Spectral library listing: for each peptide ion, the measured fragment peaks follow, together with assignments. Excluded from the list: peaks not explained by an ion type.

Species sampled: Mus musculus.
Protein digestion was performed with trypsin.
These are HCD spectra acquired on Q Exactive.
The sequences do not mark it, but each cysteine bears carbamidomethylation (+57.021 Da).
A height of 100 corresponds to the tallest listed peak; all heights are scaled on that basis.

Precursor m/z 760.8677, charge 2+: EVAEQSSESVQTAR
1) 964.467 <100> <y9>
2) 201.124 <87> <a2>
3) 1092.528 <84> <y10>
4) 877.445 <60> <y8>
5) 175.119 <59> <y1>
6) 229.118 <58> <b2>
7) 661.365 <46> <y6>
8) 282.146 <43> <b3-18>
9) 475.264 <35> <y4>
10) 329.147 <31> <AEQ internal>
11) 300.157 <30> <b3>
12) 790.403 <30> <y7>
13) 1221.564 <27> <y11>
14) 1292.627 <25> <y12>
15) 1075.510 <22> <y10-17>
16) 347.203 <18> <y3>
17) 246.157 <17> <y2>
18) 211.108 <17> <b2-18>
19) 574.331 <17> <y5>
20) 537.764 <16> <y10-18^2+>
21) 411.188 <13> <b4-18>
Probability: 0.99

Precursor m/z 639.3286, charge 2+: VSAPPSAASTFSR
1) 510.759 <100> <y10^2+>
2) 923.458 <24> <y9>
3) 169.097 <15> <b2-18>
4) 462.232 <13> <y9^2+>
5) 1020.514 <11> <y10>
6) 240.134 <10> <b3-18>
7) 175.119 <6> <y1>
8) 826.404 <5> <y8>
9) 668.337 <5> <y6>
10) 189.087 <4> <ST internal>
11) 739.375 <3> <y7>
12) 187.107 <3> <b2>
13) 120.081 <3> <imm. F>
14) 597.300 <3> <y5>
15) 159.077 <3> <SA internal>
16) 195.112 <3> <PP internal>
17) 258.145 <2> <b3>
18) 546.283 <2> <y11^2+>
19) 185.092 <2> <PS internal>
20) 159.113 <2> <a2>
21) 131.082 <2> <SA-28 internal>
22) 230.114 <2> <SAA internal>
23) 501.754 <2> <y10-18^2+>
24) 1091.549 <1> <y11>
25) 157.097 <1> <PS-28 internal>
26) 256.129 <1> <SAP internal>
27) 1178.578 <1> <y12>
28) 282.144 <1> <PPS internal>
29) 510.271 <1> <y4>
Probability: 0.99

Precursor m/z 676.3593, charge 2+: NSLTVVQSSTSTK
1) 1037.557 <100> <y10>
2) 837.429 <82> <y8>
3) 202.082 <62> <b2>
4) 315.167 <61> <b3>
5) 738.361 <48> <y7>
6) 936.494 <46> <y9>
7) 129.102 <45> <y1-18>
8) 610.297 <39> <y6>
9) 497.274 <36> <b5-18>
10) 297.155 <33> <b3-18>
11) 174.087 <32> <a2>
12) 147.113 <31> <y1>
13) 398.204 <29> <b4-18>
14) 130.086 <27> <y1-17>
15) 101.071 <23> <imm. Q>
16) 667.341 <21> <precursor-18^2+>
17) 416.212 <20> <b4>
18) 720.354 <17> <y7-18>
19) 184.070 <13> <b2-18>
Probability: 0.99

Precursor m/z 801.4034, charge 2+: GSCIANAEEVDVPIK
1) 357.250 <100> <y3>
2) 1184.613 <45> <y11>
3) 287.080 <43> <b3-18>
4) 147.113 <36> <y1>
5) 129.102 <36> <y1-18>
6) 305.091 <32> <b3>
7) 928.497 <29> <y8>
8) 999.535 <26> <y9>
9) 133.043 <22> <imm. C(cam)>
10) 799.462 <21> <y7>
11) 456.321 <20> <y4>
12) 130.086 <19> <y1-17>
13) 571.344 <15> <y5>
14) 127.050 <9> <b2-18>
Probability: 0.99